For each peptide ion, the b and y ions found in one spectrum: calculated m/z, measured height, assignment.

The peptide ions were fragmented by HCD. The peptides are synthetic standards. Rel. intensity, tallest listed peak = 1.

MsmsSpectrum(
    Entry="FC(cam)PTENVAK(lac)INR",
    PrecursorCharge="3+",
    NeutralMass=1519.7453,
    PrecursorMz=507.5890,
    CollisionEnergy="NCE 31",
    mz_values=np.array([175.119, 289.162, 301.685, 337.203, 402.246, 508.280, 602.362, 607.330, 616.803, 673.399, 673.824, 772.468, 886.510, 1015.553]),
    intensity_values=np.array([0.306, 0.074, 0.034, 0.062, 0.230, 1.000, 0.234, 0.012, 0.011, 0.375, 0.009, 0.015, 0.031, 0.011]),
    assignment=["y1", "y2", "y4^2+", "y5^2+", "y3", "y8^2+", "y4", "y10^2+", "b10^2+", "y5", "b11^2+", "y6", "y7", "y8"]
)

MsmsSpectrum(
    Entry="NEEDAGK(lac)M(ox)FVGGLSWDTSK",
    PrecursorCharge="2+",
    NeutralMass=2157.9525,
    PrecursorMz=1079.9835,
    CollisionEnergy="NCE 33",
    mz_values=np.array([147.113, 234.145, 244.093, 335.193, 373.135, 450.219, 488.162, 559.199, 636.299, 723.331, 816.337, 836.415, 893.436, 950.458, 1049.526, 1196.595, 1671.805]),
    intensity_values=np.array([0.219, 0.239, 0.519, 0.386, 0.105, 0.381, 0.156, 0.071, 0.320, 0.444, 0.076, 0.087, 0.168, 1.000, 0.285, 0.188, 0.082]),
    assignment=["y1", "y2", "b2", "y3", "b3", "y4", "b4", "b5", "y5", "y6", "b7", "y7", "y8", "y9", "y10", "y11", "y15"]
)

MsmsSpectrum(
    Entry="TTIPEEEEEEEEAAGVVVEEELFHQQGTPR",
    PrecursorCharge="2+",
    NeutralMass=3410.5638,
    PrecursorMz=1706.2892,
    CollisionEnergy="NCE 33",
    mz_values=np.array([175.119, 203.103, 272.172, 373.219, 430.241, 558.299, 686.358, 823.417, 970.485, 1083.569, 1212.612, 1341.655, 1435.652, 1470.697, 1548.699, 1569.766, 1668.834, 1767.902, 1824.924, 1895.961, 1966.998]),
    intensity_values=np.array([0.118, 0.103, 0.443, 0.103, 0.406, 0.430, 0.633, 1.000, 0.636, 0.432, 0.219, 0.244, 0.062, 0.427, 0.216, 0.419, 0.430, 0.063, 0.395, 0.242, 0.113]),
    assignment=["y1", "b2", "y2", "y3", "y4", "y5", "y6", "y7", "y8", "y9", "y10", "y11", "y25^2+", "y12", "y27^2+", "y13", "y14", "y15", "y16", "y17", "y18"]
)

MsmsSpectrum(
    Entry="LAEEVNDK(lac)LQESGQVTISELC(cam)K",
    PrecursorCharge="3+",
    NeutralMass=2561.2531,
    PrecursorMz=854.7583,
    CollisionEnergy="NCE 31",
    mz_values=np.array([147.113, 185.128, 314.171, 443.214, 542.282, 542.780, 636.302, 656.325, 671.330, 739.861, 743.357, 749.386, 771.352, 953.975, 971.468, 1084.552, 1125.052, 1134.582, 1212.611, 1341.653]),
    intensity_values=np.array([0.916, 0.910, 0.260, 0.336, 0.702, 0.155, 0.054, 0.261, 0.727, 0.158, 0.251, 0.321, 0.690, 0.060, 1.000, 0.034, 0.046, 0.034, 0.301, 0.068]),
    assignment=["y1", "b2", "b3", "b4", "b5", "b9^2+", "y5", "b6", "b11^2+", "y13^2+", "b13^2+", "y6", "b7", "y16^2+", "b8", "b9", "y19^2+", "y10", "b10", "b11"]
)

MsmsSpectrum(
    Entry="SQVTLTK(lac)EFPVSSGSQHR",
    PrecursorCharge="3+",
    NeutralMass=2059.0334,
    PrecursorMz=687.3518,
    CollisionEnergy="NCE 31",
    mz_values=np.array([175.119, 216.098, 264.138, 292.649, 312.178, 315.166, 336.165, 379.681, 416.214, 429.215, 440.236, 477.741, 480.256, 527.268, 551.275, 584.290, 615.797, 671.322, 695.367, 715.855, 758.354, 766.379, 767.393, 810.909, 822.921, 830.462, 857.422, 873.444, 874.939, 922.979, 943.468, 954.475, 959.504, 1101.544, 1106.573, 1230.586, 1430.702, 1531.750, 1533.780, 1620.812]),
    intensity_values=np.array([0.380, 0.936, 0.011, 0.005, 0.084, 0.222, 0.051, 0.025, 0.071, 0.054, 0.036, 0.147, 0.037, 0.030, 0.078, 0.077, 0.009, 1.000, 0.012, 0.018, 0.368, 0.215, 0.014, 0.008, 0.015, 0.012, 0.105, 0.115, 0.001, 0.169, 0.012, 0.664, 0.017, 0.174, 0.003, 0.118, 0.009, 0.016, 0.002, 0.005]),
    assignment=["y1", "b2", "y4^2+", "y5^2+", "y2", "b3", "y6^2+", "y7^2+", "b4", "y8^2+", "y3", "y9^2+", "b8^2+", "y4", "y10^2+", "y5", "y11^2+", "y6", "b12^2+", "y12^2+", "y7", "y13^2+", "b14^2+", "b15^2+", "y14^2+", "b7", "y8", "y15^2+", "b16^2+", "y16^2+", "b17^2+", "y9", "b8", "y10", "b9", "y11", "y12", "y13", "b14", "b15"]
)

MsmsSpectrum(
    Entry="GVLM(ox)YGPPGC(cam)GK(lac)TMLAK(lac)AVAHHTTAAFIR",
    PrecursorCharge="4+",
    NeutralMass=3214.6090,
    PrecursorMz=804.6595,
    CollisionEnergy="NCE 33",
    mz_values=np.array([157.097, 175.119, 270.181, 288.203, 417.217, 527.283, 577.346, 580.280, 612.336, 637.301, 647.854, 678.393, 747.912, 779.441, 783.431, 839.973, 879.453, 905.493, 916.500, 956.017, 1053.559, 1056.075, 1084.586, 1124.596, 1219.095, 1223.664, 1294.702]),
    intensity_values=np.array([0.177, 0.296, 0.335, 0.066, 0.285, 0.109, 0.092, 0.080, 0.073, 0.105, 0.190, 0.126, 0.297, 0.380, 0.976, 0.604, 1.000, 0.439, 0.461, 0.562, 0.397, 0.111, 0.147, 0.374, 0.994, 0.127, 0.203]),
    assignment=["b2", "y1", "b3", "y2", "b4", "y9^2+", "y5", "b5", "y11^2+", "b6", "y12^2+", "y6", "y13^2+", "y7", "y14^2+", "y15^2+", "y24^3+", "y16^2+", "y8", "y17^2+", "y9", "y18^2+", "y19^2+", "y10", "b22^2+", "y11", "y12"]
)

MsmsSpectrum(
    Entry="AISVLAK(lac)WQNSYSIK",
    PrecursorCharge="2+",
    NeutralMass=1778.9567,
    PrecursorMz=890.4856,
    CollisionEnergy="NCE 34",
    mz_values=np.array([147.113, 185.128, 260.197, 272.160, 347.229, 371.229, 484.313, 510.292, 597.324, 711.367, 839.426, 1025.505, 1225.621, 1296.658, 1409.742, 1595.843]),
    intensity_values=np.array([0.500, 0.426, 0.129, 0.670, 0.277, 0.318, 0.062, 0.123, 0.160, 0.520, 0.361, 1.000, 0.668, 0.668, 0.412, 0.090]),
    assignment=["y1", "b2", "y2", "b3", "y3", "b4", "b5", "y4", "y5", "y6", "y7", "y8", "y9", "y10", "y11", "y13"]
)

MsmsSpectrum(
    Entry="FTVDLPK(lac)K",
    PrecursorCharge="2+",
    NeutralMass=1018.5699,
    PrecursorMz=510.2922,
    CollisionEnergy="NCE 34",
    mz_values=np.array([147.113, 249.123, 347.229, 444.282, 463.219, 557.366, 672.393, 771.461, 872.509]),
    intensity_values=np.array([0.064, 0.214, 0.076, 1.000, 0.025, 0.295, 0.270, 0.343, 0.114]),
    assignment=["y1", "b2", "y2", "y3", "b4", "y4", "y5", "y6", "y7"]
)

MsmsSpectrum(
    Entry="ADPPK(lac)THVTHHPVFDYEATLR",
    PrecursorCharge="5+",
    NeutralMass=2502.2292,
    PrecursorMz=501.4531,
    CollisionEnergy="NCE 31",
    mz_values=np.array([175.119, 187.071, 195.129, 288.203, 386.196, 389.251, 410.203, 431.883, 449.895, 460.288, 464.234, 495.581, 510.261, 529.263, 546.279, 557.282, 562.286, 578.791, 605.809, 641.655, 674.338, 708.360, 740.711, 742.868, 793.392, 819.400, 842.926, 1210.610, 1347.669]),
    intensity_values=np.array([0.272, 1.000, 0.005, 0.096, 0.045, 0.253, 0.023, 0.009, 0.332, 0.758, 0.751, 0.110, 0.013, 0.078, 0.032, 0.241, 0.292, 0.022, 0.731, 0.092, 0.104, 0.044, 0.365, 0.046, 0.117, 0.007, 0.008, 0.086, 0.005]),
    assignment=["y1", "b2", "y3^2+", "y2", "b10^3+", "y3", "b7^2+", "b11^3+", "y11^3+", "y4", "b12^3+", "y12^3+", "b9^2+", "y13^3+", "b14^3+", "y9^2+", "y14^3+", "b10^2+", "y10^2+", "y16^3+", "y11^2+", "y17^3+", "y18^3+", "y12^2+", "y13^2+", "b7", "y14^2+", "y10", "y11"]
)